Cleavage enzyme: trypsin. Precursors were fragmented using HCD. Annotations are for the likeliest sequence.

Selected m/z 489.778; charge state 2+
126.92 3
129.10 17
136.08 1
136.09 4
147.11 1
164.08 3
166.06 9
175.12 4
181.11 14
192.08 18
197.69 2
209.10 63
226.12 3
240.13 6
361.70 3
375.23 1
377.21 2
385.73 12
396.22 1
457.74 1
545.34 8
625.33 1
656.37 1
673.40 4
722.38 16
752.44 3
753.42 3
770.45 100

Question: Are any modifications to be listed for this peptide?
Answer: Modifications to report: none.

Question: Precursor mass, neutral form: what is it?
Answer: 977.541 Da, from (m/z − 1.00728) × 2.

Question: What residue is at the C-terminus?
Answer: Arginine, symbol R.

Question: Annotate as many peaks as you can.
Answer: 770.45 -> y_7, 209.10 -> b_2, 181.11 -> a_2, 385.73 -> y_7++, 545.34 -> y_5, 175.12 -> y_1, 673.40 -> y_6, 226.12 -> int PQ, 752.44 -> y_7-H2O, 753.42 -> y_7-NH3, 377.21 -> y_7-NH3++, 656.37 -> y_6-NH3, 396.22 -> int PQGI, 375.23 -> y_3

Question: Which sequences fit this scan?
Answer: AHPQGIISR
Est. probability: 99%
Other possibilities: none close